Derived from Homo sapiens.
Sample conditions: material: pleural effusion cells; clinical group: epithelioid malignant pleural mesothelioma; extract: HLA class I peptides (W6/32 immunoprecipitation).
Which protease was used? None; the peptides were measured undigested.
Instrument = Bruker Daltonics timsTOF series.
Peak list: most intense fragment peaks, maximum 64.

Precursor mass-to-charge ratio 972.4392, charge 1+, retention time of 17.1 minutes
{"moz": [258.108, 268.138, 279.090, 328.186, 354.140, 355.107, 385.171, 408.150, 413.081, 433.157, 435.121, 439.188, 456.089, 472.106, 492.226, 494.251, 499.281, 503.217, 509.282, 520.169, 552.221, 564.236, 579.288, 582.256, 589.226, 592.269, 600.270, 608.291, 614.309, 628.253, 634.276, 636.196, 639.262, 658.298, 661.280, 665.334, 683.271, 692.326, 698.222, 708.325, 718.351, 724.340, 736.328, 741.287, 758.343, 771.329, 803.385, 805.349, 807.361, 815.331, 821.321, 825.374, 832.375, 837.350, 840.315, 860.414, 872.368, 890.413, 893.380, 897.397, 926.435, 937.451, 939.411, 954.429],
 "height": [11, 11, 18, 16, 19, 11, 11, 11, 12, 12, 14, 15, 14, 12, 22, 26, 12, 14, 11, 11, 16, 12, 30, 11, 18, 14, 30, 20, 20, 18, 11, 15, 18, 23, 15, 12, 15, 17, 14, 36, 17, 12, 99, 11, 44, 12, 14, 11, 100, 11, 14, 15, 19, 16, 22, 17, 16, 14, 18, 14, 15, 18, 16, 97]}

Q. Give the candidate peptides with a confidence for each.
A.
* DVTGPHEAF: high

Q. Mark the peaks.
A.
807.36  b8
736.33  b7
954.43  precursor-H2O
758.34  y7
708.33  a7
600.27  y5
503.22  y4
582.26  y5-H2O

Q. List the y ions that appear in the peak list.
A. y4, y5 and y7.